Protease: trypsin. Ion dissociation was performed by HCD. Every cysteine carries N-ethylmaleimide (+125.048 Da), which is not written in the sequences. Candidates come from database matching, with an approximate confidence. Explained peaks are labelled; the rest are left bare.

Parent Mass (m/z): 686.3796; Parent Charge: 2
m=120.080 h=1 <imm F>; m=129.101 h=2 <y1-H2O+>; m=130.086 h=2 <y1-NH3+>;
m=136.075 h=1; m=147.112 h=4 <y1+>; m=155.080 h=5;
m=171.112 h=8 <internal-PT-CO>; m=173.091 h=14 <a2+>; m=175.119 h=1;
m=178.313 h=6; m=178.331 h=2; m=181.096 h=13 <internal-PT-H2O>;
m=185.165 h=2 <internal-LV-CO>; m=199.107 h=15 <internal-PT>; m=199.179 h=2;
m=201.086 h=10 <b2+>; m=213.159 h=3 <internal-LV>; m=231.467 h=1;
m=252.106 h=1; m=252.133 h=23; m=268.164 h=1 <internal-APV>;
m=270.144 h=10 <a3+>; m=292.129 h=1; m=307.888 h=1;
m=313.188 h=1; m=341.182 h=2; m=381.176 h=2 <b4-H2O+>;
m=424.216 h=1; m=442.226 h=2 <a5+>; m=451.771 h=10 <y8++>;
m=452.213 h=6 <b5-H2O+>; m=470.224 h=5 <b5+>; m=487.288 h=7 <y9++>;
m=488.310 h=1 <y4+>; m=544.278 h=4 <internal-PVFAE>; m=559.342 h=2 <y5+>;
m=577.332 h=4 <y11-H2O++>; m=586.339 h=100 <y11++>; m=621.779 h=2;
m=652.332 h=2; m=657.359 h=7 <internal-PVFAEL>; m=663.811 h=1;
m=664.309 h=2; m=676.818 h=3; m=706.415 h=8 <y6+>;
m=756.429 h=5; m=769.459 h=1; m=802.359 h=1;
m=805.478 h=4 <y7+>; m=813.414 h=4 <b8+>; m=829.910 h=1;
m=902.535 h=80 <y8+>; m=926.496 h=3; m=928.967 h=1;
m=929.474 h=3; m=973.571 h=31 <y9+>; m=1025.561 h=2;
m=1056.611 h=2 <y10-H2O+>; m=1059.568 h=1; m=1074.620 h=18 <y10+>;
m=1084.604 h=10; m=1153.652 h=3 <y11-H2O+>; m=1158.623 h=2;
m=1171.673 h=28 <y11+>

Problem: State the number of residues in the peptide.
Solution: 13 residues in total.

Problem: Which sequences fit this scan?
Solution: AEPTAPVFAELVK, probability 99%

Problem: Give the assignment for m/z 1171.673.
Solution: Ion: y11+. m/z: 1171.673. Corresponds to the last 11 residues (PTAPVFAELVK), charge 1+.

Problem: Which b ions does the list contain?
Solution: b2, b5 and b8.